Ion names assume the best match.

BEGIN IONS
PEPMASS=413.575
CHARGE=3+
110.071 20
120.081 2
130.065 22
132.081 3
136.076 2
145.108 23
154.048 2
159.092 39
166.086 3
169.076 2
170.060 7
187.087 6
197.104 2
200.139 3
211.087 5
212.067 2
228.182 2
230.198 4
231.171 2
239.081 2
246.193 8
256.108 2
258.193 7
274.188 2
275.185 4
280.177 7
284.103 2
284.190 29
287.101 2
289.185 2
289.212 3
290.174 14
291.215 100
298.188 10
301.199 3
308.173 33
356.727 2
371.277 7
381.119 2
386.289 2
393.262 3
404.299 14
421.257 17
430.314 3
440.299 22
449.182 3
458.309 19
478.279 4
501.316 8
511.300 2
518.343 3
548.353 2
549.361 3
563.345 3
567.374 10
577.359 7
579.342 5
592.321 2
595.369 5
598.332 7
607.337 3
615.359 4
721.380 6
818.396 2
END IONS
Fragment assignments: {"136.076": "immonium Y", "145.108": "tag ion", "159.092": "immonium W", "274.188": "y1-NH3", "280.177": "a1", "291.215": "y1", "308.173": "b1", "386.289": "y2-H2O", "393.262": "a2", "404.299": "y2", "421.257": "b2", "501.316": "y3-NH3", "518.343": "y3", "579.342": "a3", "607.337": "b3", "615.359": "y4-NH3", "721.380": "b4", "818.396": "b5-NH3"}
First choice: (itraq4)-YLWNNIK(itraq4) (prob. 99%)
Molecular formula: C54[13C]6H91N13[15N]2O13
Calculated monoisotopic mass: 1237.7063 Da
Explained intensity: 50%
Observed mass: 1237.703 Da
Stretches of unproven order: none

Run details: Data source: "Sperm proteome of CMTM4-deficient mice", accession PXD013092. Species sampled: Mus musculus. The sample: material: sperm; itraq mix: Cmtm4 knockout and wild type. The digestion used trypsin. Note that the instrument was Q Exactive.